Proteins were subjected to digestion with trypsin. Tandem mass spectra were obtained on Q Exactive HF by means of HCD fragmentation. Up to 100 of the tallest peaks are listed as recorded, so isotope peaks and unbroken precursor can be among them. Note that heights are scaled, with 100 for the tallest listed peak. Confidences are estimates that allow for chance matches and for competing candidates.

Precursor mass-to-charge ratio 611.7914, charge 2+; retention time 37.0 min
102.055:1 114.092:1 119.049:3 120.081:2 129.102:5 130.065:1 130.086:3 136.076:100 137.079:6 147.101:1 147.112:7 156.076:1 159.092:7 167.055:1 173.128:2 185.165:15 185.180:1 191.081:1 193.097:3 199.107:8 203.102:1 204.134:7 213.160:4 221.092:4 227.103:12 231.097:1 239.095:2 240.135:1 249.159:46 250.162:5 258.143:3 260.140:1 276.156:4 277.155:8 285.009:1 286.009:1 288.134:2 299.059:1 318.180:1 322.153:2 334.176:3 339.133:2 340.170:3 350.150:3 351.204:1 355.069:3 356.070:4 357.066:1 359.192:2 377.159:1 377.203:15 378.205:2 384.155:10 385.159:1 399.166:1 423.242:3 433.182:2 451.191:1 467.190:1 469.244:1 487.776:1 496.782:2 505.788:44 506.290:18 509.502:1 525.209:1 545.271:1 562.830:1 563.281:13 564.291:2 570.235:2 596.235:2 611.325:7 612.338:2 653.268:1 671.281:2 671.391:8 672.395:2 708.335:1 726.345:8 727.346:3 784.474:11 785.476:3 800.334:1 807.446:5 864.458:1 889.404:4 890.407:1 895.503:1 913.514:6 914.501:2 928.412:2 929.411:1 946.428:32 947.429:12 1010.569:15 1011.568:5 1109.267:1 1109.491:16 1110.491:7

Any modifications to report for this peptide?
None to report.

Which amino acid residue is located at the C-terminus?
Lysine [K].

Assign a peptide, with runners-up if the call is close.
IYGYYWTEK - 0.99

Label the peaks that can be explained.
* 102.055 = imm(E)
* 129.102 = y1-H2O
* 130.086 = y1-NH3
* 136.076 = imm(Y)
* 137.079 = imm(Y) M+1
* 147.112 = y1
* 159.092 = imm(W)
* 193.097 = internal-YG-CO
* 203.102 = internal-TE-CO
* 221.092 = internal-YG
* 231.097 = internal-TE
* 249.159 = a2
* 250.162 = a2 M+1
* 258.143 = y2-H2O
* 260.140 = internal-WT-CO
* 276.156 = y2
* 277.155 = b2
* 288.134 = internal-WT
* 322.153 = internal-YW-CO
* 334.176 = b3
* 350.150 = internal-YW
* 359.192 = y3-H2O
* 377.203 = y3
* 378.205 = y3 M+1
* 384.155 = internal-YGY
* 385.159 = internal-YGY M+1
* 545.271 = y4-H2O
* 563.281 = y4
* 570.235 = internal-GYYW
* 708.335 = y5-H2O
* 726.345 = y5
* 727.346 = y5 M+1
* 889.404 = y6
* 890.407 = y6 M+1
* 928.412 = y7-H2O
* 929.411 = y7-H2O M+1
* 946.428 = y7
* 947.429 = y7 M+1
* 1109.491 = y8
* 1110.491 = y8 M+1